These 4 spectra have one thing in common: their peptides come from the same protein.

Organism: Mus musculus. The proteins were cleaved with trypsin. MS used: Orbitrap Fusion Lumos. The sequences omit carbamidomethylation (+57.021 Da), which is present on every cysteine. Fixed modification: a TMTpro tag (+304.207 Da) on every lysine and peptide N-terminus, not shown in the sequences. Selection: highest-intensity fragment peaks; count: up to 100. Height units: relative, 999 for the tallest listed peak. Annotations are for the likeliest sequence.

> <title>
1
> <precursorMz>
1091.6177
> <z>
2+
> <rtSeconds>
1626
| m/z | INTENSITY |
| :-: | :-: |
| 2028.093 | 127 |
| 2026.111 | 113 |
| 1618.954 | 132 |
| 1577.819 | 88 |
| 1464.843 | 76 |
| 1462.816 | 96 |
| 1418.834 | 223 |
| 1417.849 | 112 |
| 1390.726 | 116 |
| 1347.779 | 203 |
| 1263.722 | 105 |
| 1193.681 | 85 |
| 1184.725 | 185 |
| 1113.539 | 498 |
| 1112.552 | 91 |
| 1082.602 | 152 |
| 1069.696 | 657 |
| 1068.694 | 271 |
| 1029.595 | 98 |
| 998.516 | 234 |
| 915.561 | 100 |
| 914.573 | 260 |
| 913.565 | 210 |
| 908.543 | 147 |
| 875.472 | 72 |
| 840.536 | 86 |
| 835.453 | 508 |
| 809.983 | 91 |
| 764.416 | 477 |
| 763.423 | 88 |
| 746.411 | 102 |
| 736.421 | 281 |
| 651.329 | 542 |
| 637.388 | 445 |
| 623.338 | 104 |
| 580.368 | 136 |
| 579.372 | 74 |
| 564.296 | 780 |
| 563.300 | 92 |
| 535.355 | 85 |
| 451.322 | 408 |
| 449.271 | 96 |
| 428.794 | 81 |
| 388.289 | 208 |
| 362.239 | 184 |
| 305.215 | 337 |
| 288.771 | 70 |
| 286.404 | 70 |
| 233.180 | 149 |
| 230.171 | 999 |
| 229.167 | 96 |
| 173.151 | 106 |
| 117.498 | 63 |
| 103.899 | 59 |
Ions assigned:
305.215 → whole tag
362.239 → b1
449.271 → b2
451.322 → y1
564.296 → b3
580.368 → y2
623.338 → a4
637.388 → y3
651.329 → b4
736.421 → a5
746.411 → b5-H2O
764.416 → b5
809.983 → y9++
835.453 → b6
998.516 → b7
1069.696 → y4
1082.602 → p-H2O++
1113.539 → b8
1184.725 → y5
1347.779 → y6
1418.834 → y7
1618.954 → y9
Match: GSDSIAYDKGEK (prob. 0.99)

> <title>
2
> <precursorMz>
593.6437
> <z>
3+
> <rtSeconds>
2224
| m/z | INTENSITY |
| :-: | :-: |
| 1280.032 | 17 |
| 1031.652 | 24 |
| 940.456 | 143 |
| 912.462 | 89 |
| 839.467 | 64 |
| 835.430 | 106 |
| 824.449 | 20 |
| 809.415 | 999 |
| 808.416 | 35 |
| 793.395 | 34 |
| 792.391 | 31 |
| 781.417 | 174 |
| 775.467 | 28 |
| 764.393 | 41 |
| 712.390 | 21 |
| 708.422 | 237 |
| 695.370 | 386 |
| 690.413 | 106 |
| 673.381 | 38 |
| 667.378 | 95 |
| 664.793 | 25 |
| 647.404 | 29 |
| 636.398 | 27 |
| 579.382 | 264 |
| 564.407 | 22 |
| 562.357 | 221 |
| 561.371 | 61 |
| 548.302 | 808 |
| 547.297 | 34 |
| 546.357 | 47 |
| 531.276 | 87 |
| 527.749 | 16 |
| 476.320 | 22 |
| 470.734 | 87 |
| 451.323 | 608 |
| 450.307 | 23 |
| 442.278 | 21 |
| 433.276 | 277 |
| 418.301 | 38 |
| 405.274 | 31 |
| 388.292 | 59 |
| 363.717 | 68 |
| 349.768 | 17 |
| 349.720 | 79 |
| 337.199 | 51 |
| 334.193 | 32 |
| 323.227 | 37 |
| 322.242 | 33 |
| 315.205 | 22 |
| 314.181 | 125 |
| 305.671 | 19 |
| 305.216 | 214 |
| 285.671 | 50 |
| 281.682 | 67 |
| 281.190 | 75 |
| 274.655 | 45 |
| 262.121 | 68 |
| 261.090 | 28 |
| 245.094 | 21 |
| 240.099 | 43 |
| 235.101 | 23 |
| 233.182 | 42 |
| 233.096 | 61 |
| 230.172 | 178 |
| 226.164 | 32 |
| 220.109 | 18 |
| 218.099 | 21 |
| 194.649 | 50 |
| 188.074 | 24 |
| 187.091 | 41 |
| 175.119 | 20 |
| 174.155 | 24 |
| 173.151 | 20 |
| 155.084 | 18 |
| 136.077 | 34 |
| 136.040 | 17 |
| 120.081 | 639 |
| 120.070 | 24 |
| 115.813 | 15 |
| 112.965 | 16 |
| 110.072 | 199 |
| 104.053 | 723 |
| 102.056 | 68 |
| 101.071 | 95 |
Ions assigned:
101.071 → imm(Q)
102.056 → imm(E)
104.053 → imm(M)
120.081 → imm(F)
226.164 → y1++
233.096 → int(ME-CO)
261.090 → int(ME)
262.121 → int(FN)
281.682 → y2-NH3++
305.216 → whole tag
405.274 → a1
433.276 → b1
451.323 → y1
531.276 → b2-NH3
548.302 → b2
561.371 → y2-H2O
562.357 → y2-NH3
579.382 → y2
667.378 → a3
690.413 → y3-H2O
695.370 → b3
708.422 → y3
781.417 → a4
792.391 → b4-NH3
809.415 → b4
839.467 → y4
912.462 → a5
940.456 → b5
Match: QDFNMMEQK (prob. 0.99)

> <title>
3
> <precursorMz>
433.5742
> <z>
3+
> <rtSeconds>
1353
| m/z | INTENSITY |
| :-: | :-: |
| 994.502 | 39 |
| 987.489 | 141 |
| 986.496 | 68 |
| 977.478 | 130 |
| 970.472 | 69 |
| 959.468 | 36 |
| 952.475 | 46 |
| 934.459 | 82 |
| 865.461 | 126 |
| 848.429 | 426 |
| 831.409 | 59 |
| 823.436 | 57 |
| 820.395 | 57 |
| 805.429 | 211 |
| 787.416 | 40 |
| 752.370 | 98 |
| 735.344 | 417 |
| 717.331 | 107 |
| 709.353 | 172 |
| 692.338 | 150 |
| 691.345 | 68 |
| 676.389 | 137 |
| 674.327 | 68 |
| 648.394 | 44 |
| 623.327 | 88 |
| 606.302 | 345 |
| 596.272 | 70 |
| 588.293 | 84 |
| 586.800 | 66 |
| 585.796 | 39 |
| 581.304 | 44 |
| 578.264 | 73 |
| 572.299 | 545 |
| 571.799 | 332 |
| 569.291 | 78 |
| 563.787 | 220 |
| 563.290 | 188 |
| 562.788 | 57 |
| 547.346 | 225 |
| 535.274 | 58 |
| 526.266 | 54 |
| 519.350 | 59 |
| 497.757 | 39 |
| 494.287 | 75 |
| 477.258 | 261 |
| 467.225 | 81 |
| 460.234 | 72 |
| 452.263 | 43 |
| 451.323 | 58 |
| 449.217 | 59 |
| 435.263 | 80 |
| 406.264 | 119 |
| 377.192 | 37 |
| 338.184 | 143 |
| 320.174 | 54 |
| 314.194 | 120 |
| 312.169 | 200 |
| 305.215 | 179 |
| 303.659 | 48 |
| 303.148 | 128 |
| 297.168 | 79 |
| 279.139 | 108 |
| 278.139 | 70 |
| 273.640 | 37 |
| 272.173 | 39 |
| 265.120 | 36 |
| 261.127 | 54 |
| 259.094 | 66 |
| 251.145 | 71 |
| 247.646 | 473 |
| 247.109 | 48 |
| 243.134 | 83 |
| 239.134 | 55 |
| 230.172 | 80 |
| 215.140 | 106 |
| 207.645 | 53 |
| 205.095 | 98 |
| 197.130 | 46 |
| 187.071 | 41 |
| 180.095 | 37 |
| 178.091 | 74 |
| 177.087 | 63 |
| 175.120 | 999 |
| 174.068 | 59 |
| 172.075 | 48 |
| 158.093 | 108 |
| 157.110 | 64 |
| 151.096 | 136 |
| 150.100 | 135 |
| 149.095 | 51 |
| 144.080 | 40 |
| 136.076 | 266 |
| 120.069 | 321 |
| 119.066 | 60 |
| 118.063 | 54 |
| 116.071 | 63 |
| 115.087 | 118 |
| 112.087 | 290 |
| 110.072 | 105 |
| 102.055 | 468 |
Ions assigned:
102.055 → imm(E)
112.087 → imm(R-NH3)
136.076 → imm(Y)
157.110 → y1-H2O
158.093 → y1-NH3
175.120 → y1
215.140 → int(LE-CO)
239.134 → y3-NH3++
243.134 → int(LE)
247.646 → y3++
259.094 → int(EE)
303.659 → y4-NH3++
305.215 → whole tag
312.169 → y4++
314.194 → y2-NH3
320.174 → int(YR)
406.264 → a1
449.217 → int(EYR)
477.258 → y3-NH3
494.287 → y3
519.350 → a2
547.346 → b2
578.264 → int(EEYR)
606.302 → y4-NH3
623.327 → y4
648.394 → a3
676.389 → b3
735.344 → y5-NH3
752.370 → y5
787.416 → b4-H2O
805.429 → b4
848.429 → y6-NH3
865.461 → y6
Match: ELEEYRR (prob. 0.99)

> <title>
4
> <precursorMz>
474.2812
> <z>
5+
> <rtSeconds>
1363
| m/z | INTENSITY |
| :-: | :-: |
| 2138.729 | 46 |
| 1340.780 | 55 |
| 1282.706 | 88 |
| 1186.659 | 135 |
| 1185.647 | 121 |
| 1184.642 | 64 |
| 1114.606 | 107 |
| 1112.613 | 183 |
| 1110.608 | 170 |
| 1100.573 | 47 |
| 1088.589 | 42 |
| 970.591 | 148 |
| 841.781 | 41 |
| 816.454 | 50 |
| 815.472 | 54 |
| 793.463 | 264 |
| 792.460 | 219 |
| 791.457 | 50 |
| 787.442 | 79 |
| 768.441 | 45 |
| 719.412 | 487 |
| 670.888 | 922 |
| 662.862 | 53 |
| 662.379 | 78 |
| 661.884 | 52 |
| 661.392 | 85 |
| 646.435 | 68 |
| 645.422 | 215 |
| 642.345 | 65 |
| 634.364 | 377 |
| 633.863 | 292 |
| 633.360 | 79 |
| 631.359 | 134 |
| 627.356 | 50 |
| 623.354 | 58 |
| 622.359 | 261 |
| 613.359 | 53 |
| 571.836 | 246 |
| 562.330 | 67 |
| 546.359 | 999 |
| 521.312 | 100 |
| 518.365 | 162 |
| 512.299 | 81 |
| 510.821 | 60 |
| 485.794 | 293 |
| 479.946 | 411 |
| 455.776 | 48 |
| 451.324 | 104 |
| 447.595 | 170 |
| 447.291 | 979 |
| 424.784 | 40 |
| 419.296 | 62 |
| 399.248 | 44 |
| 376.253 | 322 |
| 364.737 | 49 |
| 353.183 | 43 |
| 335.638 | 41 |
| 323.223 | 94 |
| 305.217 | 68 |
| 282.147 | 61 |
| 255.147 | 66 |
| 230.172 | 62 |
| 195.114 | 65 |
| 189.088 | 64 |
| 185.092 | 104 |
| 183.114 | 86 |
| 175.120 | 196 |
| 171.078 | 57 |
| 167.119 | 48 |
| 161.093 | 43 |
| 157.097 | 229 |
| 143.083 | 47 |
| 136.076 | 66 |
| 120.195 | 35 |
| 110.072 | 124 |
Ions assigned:
110.072 → imm(H)
157.097 → int(SP-CO)
161.093 → int(TS-CO)
167.119 → int(PP-CO)
171.078 → int(TS-H2O)
175.120 → y1
185.092 → int(SP)
189.088 → int(TS)
195.114 → int(PP)
282.147 → int(SPP)
305.217 → whole tag
376.253 → b1
419.296 → a2
447.291 → b2
447.595 → y9+++
479.946 → y10+++
485.794 → y5++
512.299 → y11+++
518.365 → a3
521.312 → y6++
546.359 → b3
571.836 → y7++
613.359 → y8-H2O++
622.359 → y8++
645.422 → b4
661.884 → y9-H2O++
662.379 → y9-NH3++
670.888 → y9++
719.412 → y10++
816.454 → b14++
Match: AAVVTSPPPTTAPHKER (prob. 0.99)

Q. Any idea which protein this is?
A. Alpha-adducin (Add1, Q9QYC0).

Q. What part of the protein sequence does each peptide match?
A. AAVVTSPPPTTAPHKER (7-23), QDFNMMEQK (47-55), GSDSIAYDKGEK (132-143), ELEEYRR (571-577).

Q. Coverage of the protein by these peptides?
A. 45 of 735 residues; coverage 6%.